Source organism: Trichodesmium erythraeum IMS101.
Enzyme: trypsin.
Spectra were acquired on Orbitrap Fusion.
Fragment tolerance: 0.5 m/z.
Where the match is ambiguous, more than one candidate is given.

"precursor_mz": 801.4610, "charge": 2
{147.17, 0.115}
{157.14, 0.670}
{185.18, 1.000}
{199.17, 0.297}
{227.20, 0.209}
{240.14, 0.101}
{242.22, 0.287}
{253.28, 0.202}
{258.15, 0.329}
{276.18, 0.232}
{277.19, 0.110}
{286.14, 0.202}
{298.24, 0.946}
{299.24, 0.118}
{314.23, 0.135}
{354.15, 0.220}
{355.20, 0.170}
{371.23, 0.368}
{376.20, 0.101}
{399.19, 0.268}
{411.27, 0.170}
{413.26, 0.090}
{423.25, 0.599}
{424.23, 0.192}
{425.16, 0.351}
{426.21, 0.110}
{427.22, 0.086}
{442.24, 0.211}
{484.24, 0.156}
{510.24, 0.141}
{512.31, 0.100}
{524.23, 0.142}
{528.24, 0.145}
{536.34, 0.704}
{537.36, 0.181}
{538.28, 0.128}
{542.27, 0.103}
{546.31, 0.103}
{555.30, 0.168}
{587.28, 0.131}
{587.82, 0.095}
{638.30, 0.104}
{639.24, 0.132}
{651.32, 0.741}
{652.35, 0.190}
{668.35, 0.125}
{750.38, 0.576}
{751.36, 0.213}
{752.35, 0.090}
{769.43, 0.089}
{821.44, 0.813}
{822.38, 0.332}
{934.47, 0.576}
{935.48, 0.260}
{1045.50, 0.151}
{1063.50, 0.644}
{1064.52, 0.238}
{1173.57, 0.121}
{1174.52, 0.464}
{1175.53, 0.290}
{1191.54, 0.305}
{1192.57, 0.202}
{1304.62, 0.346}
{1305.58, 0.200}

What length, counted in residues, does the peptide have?
Residue count: 14.

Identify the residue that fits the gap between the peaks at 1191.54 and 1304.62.
The separation is 113.08, consistent with leucine or isoleucine (L/I) at residue mass 113.08.

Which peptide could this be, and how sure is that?
AIILQELAVDLFEK 99%

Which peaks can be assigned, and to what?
{"b2": 185.18, "b3": 298.24, "y7": 821.44, "y5": 651.32, "y4": 536.34, "a2": 157.14, "y9": 1063.50, "y3": 423.25, "y8": 934.47, "y6": 750.38, "y11": 1304.62, "y7 13C": 822.38, "y2-H2O": 258.15, "y10": 1191.54, "y8 13C": 935.48, "y9 13C": 1064.52, "y2": 276.18, "y6 13C": 751.36, "y10 13C": 1192.57, "y11 13C": 1305.58, "y3 13C": 424.23, "y5 13C": 652.35, "y4 13C": 537.36, "b4": 411.27, "y9-H2O": 1045.50, "b6": 668.35, "y10-H2O": 1173.57, "y1": 147.17}